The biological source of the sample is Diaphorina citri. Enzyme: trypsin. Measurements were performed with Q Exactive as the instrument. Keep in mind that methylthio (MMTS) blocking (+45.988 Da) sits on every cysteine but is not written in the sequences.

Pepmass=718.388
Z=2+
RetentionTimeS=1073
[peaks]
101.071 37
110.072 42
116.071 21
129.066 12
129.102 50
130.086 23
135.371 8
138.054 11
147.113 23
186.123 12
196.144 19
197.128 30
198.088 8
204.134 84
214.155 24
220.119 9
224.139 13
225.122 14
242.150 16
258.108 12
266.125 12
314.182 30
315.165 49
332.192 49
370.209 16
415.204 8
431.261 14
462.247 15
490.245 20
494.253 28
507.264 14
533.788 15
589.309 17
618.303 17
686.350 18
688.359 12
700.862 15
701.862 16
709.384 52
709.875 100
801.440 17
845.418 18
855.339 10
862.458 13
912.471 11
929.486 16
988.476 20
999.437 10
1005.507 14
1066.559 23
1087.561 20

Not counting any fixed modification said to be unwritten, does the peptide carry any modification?
Yes, record methylation on E8.

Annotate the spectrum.
y1 (147.11), y2 (204.13), y3 (332.19), y4 (431.26), y6 (688.36), y7 (801.44), y9 (1066.56), y9^2 (533.79), b2 (242.15), b3 (370.21), b4 (507.26), b7 (862.46), b8 (1005.51), y1-H2O (129.10), y1-NH3 (130.09), y2-H2O (186.12), y3-H2O (314.18), y3-NH3 (315.17), y8-NH3 (912.47), y10-NH3^2 (589.31), b2-H2O (224.14), b2-NH3 (225.12), b4-NH3 (490.25), b5-NH3 (618.30), b7-NH3 (845.42), b8-NH3 (988.48), b8-H2O^2 (494.25), b9-NH3 (1087.56), a1 (101.07), a2 (214.16), precursor-H2O^2 (709.38), precursor-NH3^2 (709.88), internal-NE(+14.02) (258.11), internal-QH (266.13), imm(H) (110.07)

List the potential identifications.
QLQHQLNE(+14.02)VQGK, probability 90%